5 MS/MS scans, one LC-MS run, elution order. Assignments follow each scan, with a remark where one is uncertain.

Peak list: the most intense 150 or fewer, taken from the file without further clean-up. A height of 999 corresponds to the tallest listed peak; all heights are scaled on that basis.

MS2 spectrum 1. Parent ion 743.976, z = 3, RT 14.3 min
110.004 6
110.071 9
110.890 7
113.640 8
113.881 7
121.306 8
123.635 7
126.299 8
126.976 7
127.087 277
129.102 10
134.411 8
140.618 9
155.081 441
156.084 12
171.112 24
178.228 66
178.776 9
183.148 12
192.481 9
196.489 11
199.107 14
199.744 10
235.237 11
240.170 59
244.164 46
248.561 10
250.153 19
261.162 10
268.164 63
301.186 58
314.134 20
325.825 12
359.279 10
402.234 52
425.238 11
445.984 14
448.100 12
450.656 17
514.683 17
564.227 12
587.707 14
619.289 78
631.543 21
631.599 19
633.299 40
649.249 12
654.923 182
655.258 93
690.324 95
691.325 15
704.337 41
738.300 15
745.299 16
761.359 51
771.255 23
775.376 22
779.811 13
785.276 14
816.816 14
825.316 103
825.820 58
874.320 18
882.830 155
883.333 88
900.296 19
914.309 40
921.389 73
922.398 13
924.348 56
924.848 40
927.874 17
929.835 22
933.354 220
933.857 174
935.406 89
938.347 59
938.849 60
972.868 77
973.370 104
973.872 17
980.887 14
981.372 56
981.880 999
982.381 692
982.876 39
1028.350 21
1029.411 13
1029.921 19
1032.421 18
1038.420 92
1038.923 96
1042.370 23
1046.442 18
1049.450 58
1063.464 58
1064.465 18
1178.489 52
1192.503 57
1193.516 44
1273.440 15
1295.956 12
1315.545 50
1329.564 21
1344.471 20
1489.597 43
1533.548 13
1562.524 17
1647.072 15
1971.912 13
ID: GPLPTDC[+57.0215]C[+57.0215]HEQC[+71.0371]AAGC[+57.0215]TGPK, fairly confident, 90%
Fragment ions: [(110.071, "H immonium"), (127.087, "a2"), (129.102, "y1-H2O"), (155.081, "b2"), (156.084, "b2 iso1"), (171.112, "internal PT-CO"), (199.107, "internal PT"), (240.170, "a3"), (244.164, "y2"), (250.153, "b3-H2O"), (268.164, "b3"), (301.186, "y3"), (314.134, "internal PTD"), (402.234, "y4"), (619.289, "y6"), (654.923, "y17³⁺"), (655.258, "y17³⁺ iso1"), (690.324, "y7"), (691.325, "y7 iso1"), (738.300, "precursor-NH3³⁺"), (761.359, "y8"), (771.255, "internal PTDC[+57.0215]C[+57.0215]H"), (825.316, "y14²⁺"), (825.820, "y14²⁺ iso1"), (874.320, "y15-NH3²⁺"), (882.830, "y15²⁺"), (883.333, "y15²⁺ iso1"), (924.348, "y16-H2O²⁺"), (924.848, "y16-H2O²⁺ iso1"), (933.354, "y16²⁺"), (933.857, "y16²⁺ iso1"), (935.406, "y9"), (972.868, "y17-H2O²⁺"), (973.370, "y17-NH3²⁺"), (973.872, "y17-NH3²⁺ iso1"), (981.880, "y17²⁺"), (982.381, "y17²⁺ iso1"), (982.876, "y17²⁺ iso2"), (1029.411, "y18-H2O²⁺"), (1029.921, "y18-H2O²⁺ iso1"), (1038.420, "b9"), (1046.442, "y10-NH3"), (1063.464, "y10"), (1064.465, "y10 iso1"), (1192.503, "y11"), (1193.516, "y11 iso1"), (1329.564, "y12"), (1489.597, "y13")]

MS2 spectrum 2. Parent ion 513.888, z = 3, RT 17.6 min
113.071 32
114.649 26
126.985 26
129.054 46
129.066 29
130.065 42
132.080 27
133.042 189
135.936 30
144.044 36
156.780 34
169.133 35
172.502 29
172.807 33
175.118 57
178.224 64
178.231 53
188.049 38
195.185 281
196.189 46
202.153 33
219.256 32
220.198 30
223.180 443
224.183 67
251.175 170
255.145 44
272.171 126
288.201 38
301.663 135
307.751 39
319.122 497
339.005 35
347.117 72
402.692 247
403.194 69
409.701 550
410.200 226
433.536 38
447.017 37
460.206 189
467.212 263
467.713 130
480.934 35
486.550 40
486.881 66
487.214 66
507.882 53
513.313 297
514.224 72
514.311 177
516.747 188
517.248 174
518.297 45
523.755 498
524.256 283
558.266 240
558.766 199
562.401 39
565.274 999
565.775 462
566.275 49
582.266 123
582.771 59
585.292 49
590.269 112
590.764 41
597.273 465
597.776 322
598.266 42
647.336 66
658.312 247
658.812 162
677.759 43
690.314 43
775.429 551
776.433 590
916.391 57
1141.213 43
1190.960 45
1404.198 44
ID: C[+57.0215]WM[+15.9949]IDSEC[+57.0215]R[+14.0157]PR, fairly confident, 85%
Fragment ions: [(133.042, "a1"), (175.118, "y1"), (255.145, "y2-NH3"), (272.171, "y2"), (301.663, "y4²⁺"), (319.122, "a2"), (347.117, "b2"), (409.701, "y6²⁺"), (410.200, "y6²⁺ iso1"), (467.212, "y7²⁺"), (467.713, "y7²⁺ iso1"), (507.882, "precursor-H2O³⁺"), (523.755, "y8²⁺"), (524.256, "y8²⁺ iso1"), (565.274, "y9-CH4SO²⁺"), (565.775, "y9-CH4SO²⁺ iso1"), (566.275, "y9-CH4SO²⁺ iso2"), (585.292, "y4-NH3"), (597.273, "y9²⁺"), (597.776, "y9²⁺ iso1"), (658.312, "y10-CH4SO²⁺"), (658.812, "y10-CH4SO²⁺ iso1"), (690.314, "y10²⁺"), (916.391, "y7-NH3")]

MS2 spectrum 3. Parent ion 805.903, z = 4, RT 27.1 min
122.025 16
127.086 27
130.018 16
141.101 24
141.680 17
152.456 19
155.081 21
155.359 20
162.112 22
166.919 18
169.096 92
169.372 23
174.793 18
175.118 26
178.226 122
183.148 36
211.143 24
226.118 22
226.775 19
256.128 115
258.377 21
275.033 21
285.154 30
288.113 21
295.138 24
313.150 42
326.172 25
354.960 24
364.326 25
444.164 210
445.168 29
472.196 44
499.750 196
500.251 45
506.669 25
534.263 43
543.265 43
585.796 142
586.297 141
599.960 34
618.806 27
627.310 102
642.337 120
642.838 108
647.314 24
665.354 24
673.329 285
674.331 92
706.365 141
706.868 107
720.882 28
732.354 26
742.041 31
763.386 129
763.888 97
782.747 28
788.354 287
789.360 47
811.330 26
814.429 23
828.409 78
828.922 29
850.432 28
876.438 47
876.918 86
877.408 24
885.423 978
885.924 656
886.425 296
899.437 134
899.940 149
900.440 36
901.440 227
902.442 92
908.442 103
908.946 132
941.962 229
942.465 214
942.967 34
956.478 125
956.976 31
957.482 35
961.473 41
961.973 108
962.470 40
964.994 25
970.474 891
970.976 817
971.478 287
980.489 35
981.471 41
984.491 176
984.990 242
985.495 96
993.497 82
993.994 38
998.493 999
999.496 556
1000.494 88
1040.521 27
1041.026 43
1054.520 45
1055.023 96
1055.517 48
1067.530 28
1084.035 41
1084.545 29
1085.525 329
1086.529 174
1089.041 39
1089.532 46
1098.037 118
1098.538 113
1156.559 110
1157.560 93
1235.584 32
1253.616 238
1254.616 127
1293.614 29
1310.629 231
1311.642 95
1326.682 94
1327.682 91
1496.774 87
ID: M[+15.9949]ARD[-18.0106]PQRFVVIQNEDLGPASPLDSTFYR, doubtful, 20%; else M[+15.9949]ARDPQRFVVIQNED[-18.0106]LGPASPLDSTFYR, doubtful, 15%; else M[+15.9949]ARDPQRFVVIQNE[-18.0106]DLGPASPLDSTFYR, doubtful, 5%
Fragment ions (top candidate): [(141.101, "internal PA-CO"), (155.081, "b2-CH4SO"), (169.096, "internal PA"), (175.118, "y1"), (183.148, "internal PL-CO"), (211.143, "internal PL"), (226.118, "internal PQ"), (256.128, "internal PAS"), (313.150, "internal GPAS"), (326.172, "internal PLD"), (472.196, "b4"), (499.750, "y8²⁺"), (500.251, "y8²⁺ iso1"), (534.263, "y9-H2O²⁺"), (543.265, "y9²⁺"), (599.960, "b15³⁺"), (627.310, "y11²⁺"), (647.314, "y12-NH3²⁺"), (673.329, "y5"), (674.331, "y5 iso1"), (788.354, "y6"), (789.360, "y6 iso1"), (899.437, "b15²⁺"), (899.940, "b15²⁺ iso1"), (900.440, "b15²⁺ iso2"), (901.440, "y7"), (902.442, "y7 iso1"), (980.489, "y8-H2O"), (981.471, "y8-NH3"), (984.491, "b17²⁺"), (984.990, "b17²⁺ iso1"), (985.495, "b17²⁺ iso2"), (998.493, "y8"), (999.496, "y8 iso1"), (1000.494, "y8 iso2"), (1085.525, "y9"), (1086.529, "y9 iso1"), (1156.559, "y10"), (1157.560, "y10 iso1"), (1253.616, "y11"), (1254.616, "y11 iso1"), (1293.614, "y12-NH3"), (1310.629, "y12"), (1311.642, "y12 iso1"), (1326.682, "y23²⁺")]

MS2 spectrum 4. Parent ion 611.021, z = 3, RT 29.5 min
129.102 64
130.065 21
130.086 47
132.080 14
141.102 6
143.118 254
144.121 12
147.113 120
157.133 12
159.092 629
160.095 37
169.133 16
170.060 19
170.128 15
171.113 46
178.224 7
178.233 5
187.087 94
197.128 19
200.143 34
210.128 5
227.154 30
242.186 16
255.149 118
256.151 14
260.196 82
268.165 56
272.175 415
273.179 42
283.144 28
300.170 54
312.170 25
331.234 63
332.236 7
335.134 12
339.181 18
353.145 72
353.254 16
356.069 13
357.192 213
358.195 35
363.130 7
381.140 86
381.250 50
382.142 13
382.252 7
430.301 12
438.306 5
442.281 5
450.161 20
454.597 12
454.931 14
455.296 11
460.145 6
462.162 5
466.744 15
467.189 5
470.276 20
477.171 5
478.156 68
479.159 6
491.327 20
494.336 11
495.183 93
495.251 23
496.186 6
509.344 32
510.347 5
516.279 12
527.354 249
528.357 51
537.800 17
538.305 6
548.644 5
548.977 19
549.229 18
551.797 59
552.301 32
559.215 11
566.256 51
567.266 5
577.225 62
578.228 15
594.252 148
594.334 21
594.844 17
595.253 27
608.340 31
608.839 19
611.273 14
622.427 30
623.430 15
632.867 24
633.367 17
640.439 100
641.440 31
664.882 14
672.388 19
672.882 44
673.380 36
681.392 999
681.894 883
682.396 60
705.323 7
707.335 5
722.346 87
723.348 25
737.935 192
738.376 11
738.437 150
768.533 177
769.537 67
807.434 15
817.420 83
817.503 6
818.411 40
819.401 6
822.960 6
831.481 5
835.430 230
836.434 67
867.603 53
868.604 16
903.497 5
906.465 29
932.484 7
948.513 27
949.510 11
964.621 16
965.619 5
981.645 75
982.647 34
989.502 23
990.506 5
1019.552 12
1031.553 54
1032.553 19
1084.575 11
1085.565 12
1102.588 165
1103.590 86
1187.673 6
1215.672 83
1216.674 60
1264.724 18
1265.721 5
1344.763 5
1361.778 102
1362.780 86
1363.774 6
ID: GIWIPD[-18.0106]GENVKIPVAIK, tentative, 60%; else GIWIPDGE[-18.0106]NVKIPVAIK, doubtful, 25%
Fragment ions (top candidate): [(129.102, "y1-H2O"), (130.086, "y1-NH3"), (143.118, "a2"), (144.121, "a2 iso1"), (147.113, "y1"), (159.092, "W immonium"), (160.095, "W immonium iso1"), (169.133, "internal PV-CO"), (171.113, "b2"), (197.128, "internal PV"), (242.186, "y2-H2O"), (260.196, "y2"), (268.165, "internal PVA"), (272.175, "internal IW-CO"), (273.179, "internal IW-CO iso1"), (300.170, "internal IW"), (331.234, "y3"), (332.236, "y3 iso1"), (339.181, "b3-H2O"), (357.192, "b3"), (358.195, "b3 iso1"), (381.140, "internal PD[-18.0106]GE"), (381.250, "internal IPVA"), (382.142, "internal PD[-18.0106]GE iso1"), (382.252, "internal IPVA iso1"), (430.301, "y4"), (438.306, "internal VKIP"), (442.281, "a4"), (455.296, "internal NVKI"), (470.276, "b4"), (491.327, "y9²⁺"), (495.183, "internal PD[-18.0106]GEN"), (496.186, "internal PD[-18.0106]GEN iso1"), (527.354, "y5"), (528.357, "y5 iso1"), (594.252, "internal PD[-18.0106]GENV"), (595.253, "internal PD[-18.0106]GENV iso1"), (632.867, "y12²⁺"), (633.367, "y12²⁺ iso1"), (640.439, "y6"), (641.440, "y6 iso1"), (672.388, "y13-H2O²⁺"), (672.882, "y13-NH3²⁺"), (673.380, "y13-NH3²⁺ iso1"), (681.392, "y13²⁺"), (681.894, "y13²⁺ iso1"), (682.396, "y13²⁺ iso2"), (737.935, "y14²⁺"), (738.437, "y14²⁺ iso1"), (768.533, "y7"), (769.537, "y7 iso1"), (867.603, "y8"), (868.604, "y8 iso1"), (964.621, "y9-NH3"), (965.619, "y9-NH3 iso1"), (981.645, "y9"), (982.647, "y9 iso1"), (1264.724, "y12"), (1265.721, "y12 iso1"), (1344.763, "y13-NH3"), (1361.778, "y13"), (1362.780, "y13 iso1"), (1363.774, "y13 iso2")]

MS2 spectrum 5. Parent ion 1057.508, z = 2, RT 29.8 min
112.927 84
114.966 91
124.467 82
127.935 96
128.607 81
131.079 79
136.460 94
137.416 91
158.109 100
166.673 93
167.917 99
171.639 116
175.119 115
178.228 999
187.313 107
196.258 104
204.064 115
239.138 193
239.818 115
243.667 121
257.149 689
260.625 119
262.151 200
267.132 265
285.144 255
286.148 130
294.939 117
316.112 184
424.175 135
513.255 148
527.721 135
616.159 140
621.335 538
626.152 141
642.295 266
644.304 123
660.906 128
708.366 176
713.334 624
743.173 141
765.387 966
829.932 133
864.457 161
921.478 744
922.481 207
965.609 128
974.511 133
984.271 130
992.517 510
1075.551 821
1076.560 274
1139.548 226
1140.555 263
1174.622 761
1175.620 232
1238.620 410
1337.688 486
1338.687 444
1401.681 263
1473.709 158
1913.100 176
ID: [+42.0106]-EILDEAYVM[+15.9949]AGVGSPYVSR, fairly confident, 90%
Fragment ions: [(175.119, "y1"), (257.149, "a2"), (262.151, "y2"), (267.132, "b2-H2O"), (285.144, "b2"), (316.112, "internal DEA"), (513.255, "b4"), (621.335, "y5"), (642.295, "b5"), (708.366, "y6"), (713.334, "b6"), (765.387, "y7"), (864.457, "y8"), (921.478, "y9"), (922.481, "y9 iso1"), (974.511, "y10-H2O"), (992.517, "y10"), (1075.551, "y11-CH4SO"), (1076.560, "y11-CH4SO iso1"), (1139.548, "y11"), (1140.555, "y11 iso1"), (1174.622, "y12-CH4SO"), (1175.620, "y12-CH4SO iso1"), (1238.620, "y12"), (1337.688, "y13-CH4SO"), (1338.687, "y13-CH4SO iso1"), (1401.681, "y13")]

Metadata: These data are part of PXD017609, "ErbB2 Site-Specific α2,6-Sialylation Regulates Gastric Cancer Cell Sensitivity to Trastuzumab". Organism of origin: Homo sapiens. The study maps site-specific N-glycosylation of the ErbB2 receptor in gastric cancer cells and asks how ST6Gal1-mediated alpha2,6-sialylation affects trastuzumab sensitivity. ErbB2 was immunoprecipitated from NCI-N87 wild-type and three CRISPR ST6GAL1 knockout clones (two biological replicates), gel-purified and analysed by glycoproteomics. The sample: material: ErbB2 immunoprecipitate, gel band. Proteins were subjected to digestion with trypsin. These are HCD spectra acquired on Orbitrap Fusion.